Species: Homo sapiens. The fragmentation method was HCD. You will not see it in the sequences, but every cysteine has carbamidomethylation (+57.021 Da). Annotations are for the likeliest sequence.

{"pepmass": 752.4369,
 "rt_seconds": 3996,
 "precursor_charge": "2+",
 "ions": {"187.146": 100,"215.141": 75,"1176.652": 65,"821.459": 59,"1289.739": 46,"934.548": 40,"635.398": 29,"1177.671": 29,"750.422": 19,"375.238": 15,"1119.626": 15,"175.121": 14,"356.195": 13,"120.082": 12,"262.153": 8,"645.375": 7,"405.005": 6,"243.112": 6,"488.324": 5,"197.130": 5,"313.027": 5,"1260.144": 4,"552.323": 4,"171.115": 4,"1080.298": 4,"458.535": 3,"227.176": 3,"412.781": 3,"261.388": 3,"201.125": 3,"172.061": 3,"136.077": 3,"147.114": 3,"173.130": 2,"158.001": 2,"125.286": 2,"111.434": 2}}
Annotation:
ion	m/z
y1+ +R	175.121
y2+ +S	262.153
y3+ +L	375.238
y4+ +L	488.324
y5+ +F	635.398
y6+ +D	750.422
y7+ +A	821.459
y8+ +L	934.548
y10+ +GQ	1119.626
y11+ +G	1176.652
y12+ +L	1289.739
y12++	645.375
b2+ +TI	215.141
b2-H2O+	197.130
b6-H2O+	552.323
a2+	187.146
int(LG)	171.115
int(LS-CO)	173.130
int(LS)	201.125
int(IL)	227.176
int(GGQ)	243.112
int(LGGQ)	356.195
Imm-F	120.082
Best match: TILGGQLADFLLSR
Posterior probability: 99%
Modified residues: none | Calculated mass: 1502.8457 Da | Precursor mass error: +9.0 ppm | Bonds covered: 11 of 13 | Organism: Homo sapiens | Precursor neutral mass: 1502.859 Da